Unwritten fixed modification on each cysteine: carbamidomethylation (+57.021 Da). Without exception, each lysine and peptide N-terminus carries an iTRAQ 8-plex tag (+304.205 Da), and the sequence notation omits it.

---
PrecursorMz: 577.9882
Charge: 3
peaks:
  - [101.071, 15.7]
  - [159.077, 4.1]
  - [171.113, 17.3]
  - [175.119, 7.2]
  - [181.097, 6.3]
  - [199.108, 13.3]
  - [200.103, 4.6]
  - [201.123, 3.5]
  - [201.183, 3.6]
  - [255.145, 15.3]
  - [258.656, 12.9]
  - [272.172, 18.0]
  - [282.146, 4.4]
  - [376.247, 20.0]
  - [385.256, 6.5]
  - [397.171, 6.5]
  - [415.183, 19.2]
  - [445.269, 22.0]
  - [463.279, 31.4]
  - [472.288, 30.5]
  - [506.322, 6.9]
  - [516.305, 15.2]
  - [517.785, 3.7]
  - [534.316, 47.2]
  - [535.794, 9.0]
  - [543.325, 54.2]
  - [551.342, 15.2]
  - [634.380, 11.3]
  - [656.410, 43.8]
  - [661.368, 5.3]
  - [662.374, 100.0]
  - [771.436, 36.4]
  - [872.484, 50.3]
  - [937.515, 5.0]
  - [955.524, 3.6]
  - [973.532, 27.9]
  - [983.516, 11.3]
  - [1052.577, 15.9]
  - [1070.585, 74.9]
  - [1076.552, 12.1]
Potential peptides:
* ASAQPTTDLASLPR (prob. 0.99)
Modified residues: only the fixed ones | Formula: C67[13C]7H126N21[15N]O25 | Calculated mass: 1730.9470 Da | Share of listed intensity explained: 92% | Bonds covered: 13 of 13 | Measured neutral mass: 1730.943 Da
Peak identities: 175.12 (y1 +R) | 272.17 (y2 +P) | 385.26 (y3 +L) | 472.29 (y4 +S) | 543.33 (y5 +A) | 656.41 (y6 +L) | 771.44 (y7 +D) | 872.48 (y8 +T) | 973.53 (y9 +T) | 1070.59 (y10 +P) | 535.79 (y10²⁺) | 376.25 (b1 +A) | 463.28 (b2 +S) | 534.32 (b3 +A) | 662.37 (b4 +Q) | 1076.55 (b8) | 255.15 (y2-NH3) | 955.52 (y9-H2O) | 1052.58 (y10-H2O) | 445.27 (b2-H2O) | 516.31 (b3-H2O) | 506.32 (a3) | 634.38 (a4) | 159.08 (internal-SA) | 171.11 (internal-PT-CO) | 181.10 (internal-PT-H2O) | 199.11 (internal-PT) | 200.10 (internal-AQ) | 201.12 (internal-SL) | 415.18 (internal-PTTD) | 101.07 (Q immonium)

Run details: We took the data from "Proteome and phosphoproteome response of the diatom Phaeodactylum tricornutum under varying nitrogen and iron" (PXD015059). The sample is from Phaeodactylum tricornutum. The sample: material: cells; fraction: fraction 4. The experiment used LTQ Orbitrap Velos as its mass spectrometer.